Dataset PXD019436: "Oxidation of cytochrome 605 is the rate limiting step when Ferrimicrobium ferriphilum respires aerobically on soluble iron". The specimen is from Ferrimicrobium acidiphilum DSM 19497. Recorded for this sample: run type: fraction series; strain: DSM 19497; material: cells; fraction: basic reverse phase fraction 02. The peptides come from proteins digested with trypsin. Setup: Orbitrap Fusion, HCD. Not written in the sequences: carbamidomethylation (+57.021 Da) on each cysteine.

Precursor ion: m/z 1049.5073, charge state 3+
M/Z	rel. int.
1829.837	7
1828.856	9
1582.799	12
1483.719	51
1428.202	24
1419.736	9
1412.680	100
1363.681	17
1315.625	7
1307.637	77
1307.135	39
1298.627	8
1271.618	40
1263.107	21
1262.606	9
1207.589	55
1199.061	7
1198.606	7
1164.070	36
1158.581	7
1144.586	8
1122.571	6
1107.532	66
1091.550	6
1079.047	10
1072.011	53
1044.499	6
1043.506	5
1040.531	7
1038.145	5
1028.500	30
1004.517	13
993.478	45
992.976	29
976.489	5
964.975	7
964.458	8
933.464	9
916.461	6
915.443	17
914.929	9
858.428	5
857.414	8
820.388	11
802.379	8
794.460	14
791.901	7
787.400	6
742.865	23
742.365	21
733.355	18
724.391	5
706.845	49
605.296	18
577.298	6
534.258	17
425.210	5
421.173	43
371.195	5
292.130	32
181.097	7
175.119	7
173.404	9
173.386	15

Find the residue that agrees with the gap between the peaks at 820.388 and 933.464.
The gap amounts to 113.076; the matching residue is leucine or isoleucine (L/I) at residue mass 113.084.

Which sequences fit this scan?
YQELAQSLASAGVDMVAPSGMMDHQVAAIR
Est. probability: 0.99

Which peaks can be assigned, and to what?
1412.680 y13, 1307.637 y26++ 13C, 1107.532 y22++, 1207.589 y24++, 1072.011 y21++, 1483.719 y14, 706.845 y13++, 993.478 y19++ 13C, 421.173 b3, 1271.618 y25++, 1307.135 y26++, 1164.070 y23++, 292.130 b2, 1028.500 y20++, 992.976 y19++, 1428.202 y28++, 742.865 y14++ 13C, 742.365 y14++, 1263.107 y25-NH3++, 605.296 b5, 733.355 b6, 1363.681 y27++, 534.258 b4, 794.460 y7, 1004.517 b9, 1582.799 y15, 820.388 b7, 914.929 y17++, 1262.606 y25-H2O++, 1828.856 y17, 933.464 b8, 802.379 b7-H2O, 964.458 y18++, 857.414 y16++, 1298.627 y26-NH3++, 791.901 y15++, 1040.531 y9, 175.119 y1, 1315.625 y12, 577.298 a5, 1091.550 b10, 1043.506 precursor-H2O+++, 371.195 int. QEL

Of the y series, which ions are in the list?
y1, y7, y9, y12, y13, y14, y15, y16, y17, y18, y19, y20, y21, y22, y23, y24, y25, y26, y27 and y28.